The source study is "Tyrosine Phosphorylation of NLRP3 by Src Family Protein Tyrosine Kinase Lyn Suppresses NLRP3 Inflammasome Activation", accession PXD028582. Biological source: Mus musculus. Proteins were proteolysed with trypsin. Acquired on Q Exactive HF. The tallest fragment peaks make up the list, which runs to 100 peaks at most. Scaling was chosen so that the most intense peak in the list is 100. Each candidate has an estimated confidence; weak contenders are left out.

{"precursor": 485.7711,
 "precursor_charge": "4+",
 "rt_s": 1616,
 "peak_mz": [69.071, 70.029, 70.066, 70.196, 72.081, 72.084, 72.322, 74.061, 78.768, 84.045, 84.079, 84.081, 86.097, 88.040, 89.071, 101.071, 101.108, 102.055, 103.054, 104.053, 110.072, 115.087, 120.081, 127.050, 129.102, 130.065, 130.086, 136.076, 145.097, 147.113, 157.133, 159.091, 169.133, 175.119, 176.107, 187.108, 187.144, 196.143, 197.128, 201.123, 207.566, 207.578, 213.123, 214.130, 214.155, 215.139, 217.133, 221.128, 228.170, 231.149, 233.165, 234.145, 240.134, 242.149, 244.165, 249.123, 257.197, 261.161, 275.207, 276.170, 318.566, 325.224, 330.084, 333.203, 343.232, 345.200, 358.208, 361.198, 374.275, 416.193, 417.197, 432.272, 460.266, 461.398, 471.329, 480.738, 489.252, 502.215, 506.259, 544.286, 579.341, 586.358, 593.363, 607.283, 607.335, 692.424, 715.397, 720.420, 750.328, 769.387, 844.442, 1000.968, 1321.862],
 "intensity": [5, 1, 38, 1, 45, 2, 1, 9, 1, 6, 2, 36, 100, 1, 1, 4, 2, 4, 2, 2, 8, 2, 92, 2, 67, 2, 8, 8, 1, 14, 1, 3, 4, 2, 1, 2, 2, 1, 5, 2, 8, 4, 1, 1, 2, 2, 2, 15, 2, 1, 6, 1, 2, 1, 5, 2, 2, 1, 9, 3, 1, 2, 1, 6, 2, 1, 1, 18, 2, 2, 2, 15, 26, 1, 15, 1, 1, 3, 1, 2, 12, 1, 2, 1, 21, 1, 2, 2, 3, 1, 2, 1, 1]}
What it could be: {"RGFVFITFKEEDPVKK": "99%"}
Mods: none; Molecular formula: C92H142N22O24; Calculated monoisotopic mass: 1939.0567 Da; Explained intensity: 85%; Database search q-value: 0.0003; Source protein: Heterogeneous nuclear ribonucleoprotein A/B (Hnrnpab, Q99020); Protein positions: 200-215; Taxon: Mus musculus; Observed mass: 1939.055 Da
Peak identities: imm. P 70.066, imm. V 72.081, y1++ 74.061, imm. E-H2O 84.045, imm. K-NH3 84.081, imm. L/I 86.097, imm. D 88.040, imm. K 101.108, imm. E 102.055, imm. F 120.081, y1-H2O+ 129.102, y1-NH3+ 130.086, y1+ 147.113, int. PV-CO 169.133, int. IT-CO 187.144, int. PV 197.128, b2+ 214.130, int. IT 215.139, int. TF-CO 221.128, int. VK 228.170, int. FI-CO 233.165, int. TF 249.123, y2-H2O+ 257.197, int. FI 261.161, y2+ 275.207, int. FK 276.170, int. PVK 325.224, a3+ 333.203, b3+ 361.198, y3+ 374.275, a4+ 432.272, b4+ 460.266, y4+ 471.329, int. KEED 502.215, int. TFKE 506.259, a5+ 579.341, y5+ 586.358, b5+ 607.335, a6+ 692.424, y6+ 715.397, b6+ 720.420, y7+ 844.442